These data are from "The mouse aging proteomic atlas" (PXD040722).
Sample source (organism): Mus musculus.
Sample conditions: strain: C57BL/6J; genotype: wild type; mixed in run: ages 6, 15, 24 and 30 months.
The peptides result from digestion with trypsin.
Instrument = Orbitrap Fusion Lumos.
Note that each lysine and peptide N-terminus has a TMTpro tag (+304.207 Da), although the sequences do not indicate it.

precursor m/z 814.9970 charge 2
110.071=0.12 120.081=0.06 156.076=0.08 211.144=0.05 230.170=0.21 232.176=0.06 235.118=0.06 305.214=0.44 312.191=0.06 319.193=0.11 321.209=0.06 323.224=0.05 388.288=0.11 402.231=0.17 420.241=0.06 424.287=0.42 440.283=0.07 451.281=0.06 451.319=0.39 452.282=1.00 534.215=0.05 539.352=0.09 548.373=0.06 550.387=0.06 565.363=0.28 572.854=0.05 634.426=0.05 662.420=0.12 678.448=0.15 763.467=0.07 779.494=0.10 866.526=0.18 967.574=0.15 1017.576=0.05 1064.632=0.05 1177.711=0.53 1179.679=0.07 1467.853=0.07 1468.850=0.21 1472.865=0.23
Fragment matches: y(1) +K = 451.319, y(2) +N = 565.363, y(3) +L = 678.448, y(4) +T = 779.494, y(5) +S = 866.526, y(6) +T = 967.574, y(8) +PL = 1177.711, b(1) +F = 452.282, b(3) +PL = 662.420, b(4) +T = 763.467, b(7) +STL = 1064.632, a(1) = 424.287, a(3) = 634.426, int PL = 211.144, int PLT = 312.191, immonium F = 120.081, cleaved tag = 305.214
Top hit: FPLTSTLNK [very strong]
Monoisotopic mass: 1627.9794 Da; Mass error: +0.0 ppm; Matched intensity: 66%; Cleavages seen: 7 of 8; Source protein: Acidic mammalian chitinase (Chia, Q91XA9); Taxon: Mus musculus; Order taken from the database: P2-L3